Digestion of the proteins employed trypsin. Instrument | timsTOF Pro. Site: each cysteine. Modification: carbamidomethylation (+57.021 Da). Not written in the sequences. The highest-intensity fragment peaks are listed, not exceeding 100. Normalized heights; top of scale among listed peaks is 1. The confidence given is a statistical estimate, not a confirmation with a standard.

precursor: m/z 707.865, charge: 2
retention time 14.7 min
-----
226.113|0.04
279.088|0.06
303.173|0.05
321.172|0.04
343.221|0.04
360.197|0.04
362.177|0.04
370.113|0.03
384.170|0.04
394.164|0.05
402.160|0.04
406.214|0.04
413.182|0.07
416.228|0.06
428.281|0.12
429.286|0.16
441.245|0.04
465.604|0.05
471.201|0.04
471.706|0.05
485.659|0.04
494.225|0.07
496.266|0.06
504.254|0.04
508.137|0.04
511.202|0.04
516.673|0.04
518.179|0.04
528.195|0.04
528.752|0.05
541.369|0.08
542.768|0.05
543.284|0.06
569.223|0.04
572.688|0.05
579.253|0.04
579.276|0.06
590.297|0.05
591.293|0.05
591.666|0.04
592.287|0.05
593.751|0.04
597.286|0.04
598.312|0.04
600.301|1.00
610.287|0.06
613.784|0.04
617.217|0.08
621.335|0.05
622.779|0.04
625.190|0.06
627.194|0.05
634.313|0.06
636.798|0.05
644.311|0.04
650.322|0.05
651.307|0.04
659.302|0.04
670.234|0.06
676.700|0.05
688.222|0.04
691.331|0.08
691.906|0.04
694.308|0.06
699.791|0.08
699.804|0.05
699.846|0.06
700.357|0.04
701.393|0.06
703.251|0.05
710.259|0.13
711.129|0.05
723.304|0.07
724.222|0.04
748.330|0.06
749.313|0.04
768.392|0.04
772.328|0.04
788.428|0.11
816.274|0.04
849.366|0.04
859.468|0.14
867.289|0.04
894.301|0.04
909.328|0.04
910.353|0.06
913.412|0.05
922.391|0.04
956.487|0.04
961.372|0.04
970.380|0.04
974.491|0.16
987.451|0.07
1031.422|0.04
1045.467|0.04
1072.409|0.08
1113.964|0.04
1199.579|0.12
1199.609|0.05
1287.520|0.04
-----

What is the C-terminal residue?
Lysine, K.

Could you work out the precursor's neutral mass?
1413.715 Da, calculated as (m/z − 1.00728) × 2.

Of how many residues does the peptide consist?
13 amino acid residues.

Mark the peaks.
428.281,y4
541.369,y5 +L
701.393,y6 +C
788.428,y7 +S
859.468,y8 +A
974.491,y9 +D
1199.609,y11 +PQ
600.301,y11++
441.245,b4
987.451,b9
494.225,b9++
542.768,b10++ +P
956.487,y9-H2O
591.293,y11-H2O++
610.287,b6-NH3
402.160,QDAS internal

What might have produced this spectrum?
SKPQDASCLPALK
Confidence: 99%

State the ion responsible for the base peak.
m/z 600.301: y11++, the last 11 residues (PQDASCLPALK), charge 2+.

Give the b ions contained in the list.
b4, b9 and b10.

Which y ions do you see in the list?
y4, y5, y6, y7, y8, y9 and y11.

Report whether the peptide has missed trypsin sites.
None present.